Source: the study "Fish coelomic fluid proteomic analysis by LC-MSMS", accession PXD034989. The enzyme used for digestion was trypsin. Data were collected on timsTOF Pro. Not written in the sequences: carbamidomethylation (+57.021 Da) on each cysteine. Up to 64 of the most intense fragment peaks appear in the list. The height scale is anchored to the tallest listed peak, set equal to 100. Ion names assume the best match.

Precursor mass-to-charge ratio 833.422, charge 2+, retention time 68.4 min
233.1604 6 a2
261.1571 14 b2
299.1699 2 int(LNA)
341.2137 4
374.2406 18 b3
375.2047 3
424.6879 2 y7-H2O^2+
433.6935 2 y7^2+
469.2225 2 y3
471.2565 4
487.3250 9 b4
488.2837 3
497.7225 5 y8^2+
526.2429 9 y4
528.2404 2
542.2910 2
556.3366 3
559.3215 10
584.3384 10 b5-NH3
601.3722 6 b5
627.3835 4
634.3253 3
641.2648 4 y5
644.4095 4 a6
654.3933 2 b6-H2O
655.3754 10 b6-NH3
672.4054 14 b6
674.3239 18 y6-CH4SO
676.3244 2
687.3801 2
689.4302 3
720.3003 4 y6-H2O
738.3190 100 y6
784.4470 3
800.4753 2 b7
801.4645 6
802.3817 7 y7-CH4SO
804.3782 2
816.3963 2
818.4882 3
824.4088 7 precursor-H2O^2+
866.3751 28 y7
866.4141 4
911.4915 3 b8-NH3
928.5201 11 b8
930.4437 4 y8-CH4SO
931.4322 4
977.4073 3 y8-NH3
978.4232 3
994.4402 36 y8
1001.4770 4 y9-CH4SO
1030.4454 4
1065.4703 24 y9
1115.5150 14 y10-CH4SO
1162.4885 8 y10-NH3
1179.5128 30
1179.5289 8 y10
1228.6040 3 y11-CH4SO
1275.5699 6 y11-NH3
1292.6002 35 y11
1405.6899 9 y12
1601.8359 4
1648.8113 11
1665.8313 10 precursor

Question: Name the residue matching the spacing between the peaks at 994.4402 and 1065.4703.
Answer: A difference of 71.0301 is observed; it matches alanine (A), residue mass 71.0371.

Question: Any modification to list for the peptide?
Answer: Yes. Mods: oxidation on M12.

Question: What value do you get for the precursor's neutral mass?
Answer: A neutral mass of 1664.829 Da follows from (m/z − 1.00728) × 2.

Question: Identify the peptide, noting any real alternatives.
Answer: FLILNAQQPDGM(ox)FR - secure, 99%

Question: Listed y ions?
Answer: y3, y4, y5, y6, y7, y8, y9, y10, y11 and y12.

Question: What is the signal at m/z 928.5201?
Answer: Assignment for m/z 928.5201: b8, i.e. the first 8 residues (FLILNAQQ), charge 1+.